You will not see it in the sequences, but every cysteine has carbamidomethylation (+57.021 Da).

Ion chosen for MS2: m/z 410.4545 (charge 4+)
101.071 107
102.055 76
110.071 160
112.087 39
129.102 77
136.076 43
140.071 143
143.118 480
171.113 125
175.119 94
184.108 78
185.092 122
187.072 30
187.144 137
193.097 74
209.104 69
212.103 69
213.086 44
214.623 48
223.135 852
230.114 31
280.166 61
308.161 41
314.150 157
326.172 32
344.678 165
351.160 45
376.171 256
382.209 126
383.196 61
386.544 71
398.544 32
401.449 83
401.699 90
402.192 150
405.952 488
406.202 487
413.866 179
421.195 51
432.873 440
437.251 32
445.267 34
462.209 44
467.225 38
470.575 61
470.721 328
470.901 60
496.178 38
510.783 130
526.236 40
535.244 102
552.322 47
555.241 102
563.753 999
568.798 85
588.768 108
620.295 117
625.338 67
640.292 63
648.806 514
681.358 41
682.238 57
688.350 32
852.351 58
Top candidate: QTLGLGEHDQDNRR (secure)
Calculated mass: 1637.7870 Da; Mass error: +1.2 ppm; Cleavages seen: 10 of 13; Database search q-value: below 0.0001; Measured neutral mass: 1637.789 Da; Residues the ladder does not order: Q1-T2, Q10-D11, N12-R13
Matched peaks: 563.753 (y9^2), 223.135 (y3^2), 648.806 (y11^2), 405.952 (precursor-H2O^4), 406.202 (precursor-NH3^4), 143.118 (internal LG-CO), 432.873 (y11^3), 470.721 (y7^2), 376.171 (y9^3), 413.866 (y10^3), 344.678 (y5^2), 110.071 (H immonium), 314.150 (y7^3), 402.192 (y6^2), 382.209 (b4-H2O), 171.113 (internal LG), 620.295 (y10^2), 588.768 (b11-H2O^2), 101.071 (a1), 555.241 (y9-NH3^2), 535.244 (y8^2), 175.119 (y1), 102.055 (E immonium), 212.103 (b2-H2O), 640.292 (y11-NH3^2), 383.196 (b4-NH3), 214.623 (y3-NH3^2), 462.209 (y7-NH3^2), 213.086 (b2-NH3), 681.358 (b7-H2O), 526.236 (y8-H2O^2), 112.087 (R-NH3 immonium), 496.178 (internal HDQD), 467.225 (b9-H2O^2), 445.267 (y3), 326.172 (b3-NH3), 688.350 (y5), 230.114 (b2), 187.072 (internal GE)

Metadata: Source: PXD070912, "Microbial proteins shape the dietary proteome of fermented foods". Sample details: material: tempeh; extract: SDS lysate, S-Trap tryptic peptides. Proteins were cut into peptides with trypsin. How were the spectra acquired? On Orbitrap Exploris 480, using HCD.